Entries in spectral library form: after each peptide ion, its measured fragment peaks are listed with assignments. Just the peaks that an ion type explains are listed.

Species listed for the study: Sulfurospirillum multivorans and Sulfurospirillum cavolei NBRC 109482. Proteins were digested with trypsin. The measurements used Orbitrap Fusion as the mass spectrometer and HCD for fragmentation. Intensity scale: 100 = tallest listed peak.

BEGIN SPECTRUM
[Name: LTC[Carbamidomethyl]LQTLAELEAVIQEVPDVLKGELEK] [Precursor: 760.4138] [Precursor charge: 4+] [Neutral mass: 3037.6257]
(102.055,14) "imm. E",
(129.102,35) "y1-H2O",
(147.113,21) "y1",
(187.144,17) "a2",
(197.128,10) "b2-H2O",
(215.139,16) "b2",
(258.145,10) "y2-H2O",
(300.155,18) "int(EAV)",
(314.171,16) "int(LAE)",
(341.218,9) "int(VIQ)",
(357.176,19) "int(QEV)",
(371.192,28) "int(IQE)",
(375.169,9) "b3",
(402.180,9) "int(C[Carbamidomethyl]LQ)",
(470.261,25) "int(VIQE)",
(564.319,58) "y10²⁺",
(575.303,19) "y5",
(613.853,14) "y11²⁺",
(616.313,13) "b5",
(678.375,18) "y12²⁺",
(678.876,21) "y12²⁺ iso1",
(699.350,10) "b6-H2O",
(703.398,11) "y6",
(717.360,13) "b6",
(733.398,21) "y13-H2O²⁺",
(733.892,30) "y13-NH3²⁺",
(742.406,29) "y13²⁺",
(798.946,47) "y14²⁺",
(812.433,13) "b7-H2O",
(830.444,14) "b7",
(848.480,19) "y15²⁺",
(883.474,10) "b8-H2O",
(883.998,16) "y16²⁺",
(901.482,17) "b8",
(915.552,9) "y8",
(948.521,14) "y17²⁺",
(1030.524,34) "b9",
(1127.631,100) "y10",
(1226.699,11) "y11",
(1355.739,16) "y12"
END SPECTRUM
Assignment confidence: 99%

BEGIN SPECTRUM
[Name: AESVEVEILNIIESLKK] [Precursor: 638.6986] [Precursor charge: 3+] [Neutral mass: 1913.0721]
(102.055,17) "imm. E",
(129.102,22) "y1-H2O",
(130.086,6) "y1-NH3",
(147.113,12) "y1",
(159.113,33) "int(SV-CO)",
(173.092,100) "a2",
(183.113,6) "int(SL-H2O)",
(187.108,25) "int(SV)",
(199.181,7) "int(IL-CO)",
(200.139,4) "int(LN-CO)",
(201.087,78) "b2",
(201.123,20) "int(SL)",
(211.108,6) "int(VE-H2O)",
(215.139,13) "int(EI-CO)",
(227.175,4) "int(IL)",
(228.134,8) "int(LN)",
(229.118,29) "int(VE)",
(243.134,10) "int(EI)",
(270.108,22) "b3-H2O",
(275.208,9) "y2",
(288.119,19) "b3",
(298.140,8) "int(ESV-H2O)",
(316.150,34) "int(ESV)",
(328.187,3) "int(VEV)",
(330.166,5) "int(IES)",
(340.150,6) "int(EVE-H2O)",
(341.218,5) "int(ILN)",
(342.203,6) "int(VEI)",
(358.161,17) "int(EVE)",
(369.177,7) "b4-H2O",
(415.219,11) "int(SVEV)",
(443.251,3) "int(IIES)",
(445.193,3) "int(ESVE)",
(457.229,4) "int(VEVE)",
(470.261,4) "int(EILN)",
(471.245,9) "int(EVEI)",
(472.792,3) "y8²⁺",
(475.324,18) "y4",
(498.221,3) "b5-H2O",
(516.231,3) "b5",
(529.335,7) "y9²⁺",
(585.877,6) "y10²⁺",
(604.367,23) "y5",
(641.393,5) "y11-H2O²⁺",
(650.398,13) "y11²⁺",
(699.932,20) "y12²⁺",
(717.451,40) "y6",
(726.331,6) "b7-H2O",
(744.341,3) "b7",
(755.448,11) "y13-H2O²⁺",
(764.454,25) "y13²⁺",
(813.989,6) "y14²⁺",
(830.536,18) "y7",
(839.415,5) "b8-H2O",
(848.494,4) "y15-H2O²⁺",
(857.425,4) "b8",
(857.504,22) "y15²⁺",
(927.553,6) "y8-NH3",
(944.578,58) "y8",
(1040.635,4) "y9-NH3",
(1057.662,53) "y9",
(1170.746,28) "y10",
(1281.777,3) "y11-H2O",
(1299.790,28) "y11",
(1398.859,9) "y12",
(1527.900,4) "y13"
END SPECTRUM
Assignment confidence: 99%

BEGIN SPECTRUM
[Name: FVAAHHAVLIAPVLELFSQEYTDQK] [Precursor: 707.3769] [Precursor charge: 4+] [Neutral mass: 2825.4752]
(102.055,12) "imm. E",
(110.071,7) "imm. H",
(120.081,100) "imm. F",
(129.102,24) "y1-H2O",
(130.086,8) "y1-NH3",
(136.076,27) "imm. Y",
(147.113,20) "y1",
(169.097,5) "int(AP)",
(169.134,28) "int(PV-CO)",
(197.128,31) "int(PV)",
(199.181,8) "int(LI-CO)",
(207.113,5) "int(FS-CO)",
(215.139,11) "int(LE-CO)",
(216.098,15) "int(SQ)",
(219.149,21) "a2",
(227.175,5) "int(LI)",
(233.165,9) "int(LF-CO)",
(235.108,5) "int(FS)",
(243.134,34) "int(LE)",
(247.144,9) "b2",
(257.161,11) "y2-H2O",
(258.145,21) "y2-NH3",
(261.160,5) "int(LF)",
(268.165,17) "int(APV)",
(275.171,29) "y2",
(310.212,25) "int(PVL)",
(345.140,13) "int(SQE)",
(356.218,8) "int(LEL)",
(367.690,8) "b7²⁺",
(381.250,8) "int(IAPV)",
(390.198,23) "y3",
(417.225,20) "b8²⁺",
(439.255,40) "int(PVLE)",
(447.204,8) "y7-H2O²⁺",
(473.767,46) "b9²⁺",
(491.246,32) "y4",
(508.204,5) "int(SQEY)",
(530.309,38) "b10²⁺",
(552.339,9) "int(PVLEL)",
(565.827,97) "b11²⁺",
(614.354,57) "b12²⁺",
(654.310,43) "y5",
(663.337,5) "b6",
(663.888,91) "b13²⁺",
(720.431,33) "b14²⁺",
(734.374,13) "b7",
(765.342,8) "y6-H2O",
(783.353,41) "y6",
(784.952,66) "b15²⁺",
(833.443,31) "b8",
(841.492,10) "b16²⁺",
(893.401,5) "y7-H2O",
(894.384,18) "y7-NH3",
(911.411,23) "y7",
(946.527,35) "b9",
(980.433,7) "y8-H2O",
(981.422,6) "y8-NH3",
(998.443,91) "y8",
(1059.611,54) "b10",
(1127.498,5) "y9-H2O",
(1128.491,6) "y9-NH3",
(1130.648,97) "b11",
(1145.512,57) "y9",
(1258.596,13) "y10",
(1326.771,7) "b13",
(1387.639,9) "y11"
END SPECTRUM
Assignment confidence: 99%

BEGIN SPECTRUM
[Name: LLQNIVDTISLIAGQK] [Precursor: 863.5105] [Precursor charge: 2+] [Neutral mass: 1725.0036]
(129.102,4) "y1-H2O",
(130.086,2) "y1-NH3",
(147.113,5) "y1",
(199.180,20) "a2",
(200.139,4) "int(NI-CO)",
(215.114,3) "int(QN-CO)",
(227.175,14) "b2",
(228.134,7) "int(NI)",
(242.150,8) "int(LQ)",
(243.109,21) "int(QN)",
(315.166,3) "y3-NH3",
(327.203,3) "int(NIV)",
(332.193,13) "y3",
(355.234,15) "b3",
(356.193,21) "int(LQN)",
(403.230,32) "y4",
(441.282,7) "a4",
(452.250,13) "b4-NH3",
(455.262,2) "int(QNIV)",
(469.277,27) "b4",
(516.314,15) "y5",
(554.366,10) "a5",
(565.335,11) "b5-NH3",
(582.361,19) "b5",
(629.399,8) "y6",
(664.404,3) "b6-NH3",
(681.430,4) "b6",
(716.431,30) "y7",
(741.420,12) "y14-H2O²⁺",
(829.515,12) "y8",
(930.562,21) "y9",
(1027.578,4) "y10-H2O",
(1045.589,63) "y10",
(1126.646,5) "y11-H2O",
(1144.657,100) "y11",
(1257.742,18) "y12",
(1354.763,3) "y13-NH3",
(1371.785,25) "y13",
(1482.815,4) "y14-NH3",
(1499.847,3) "y14"
END SPECTRUM
Assignment confidence: 99%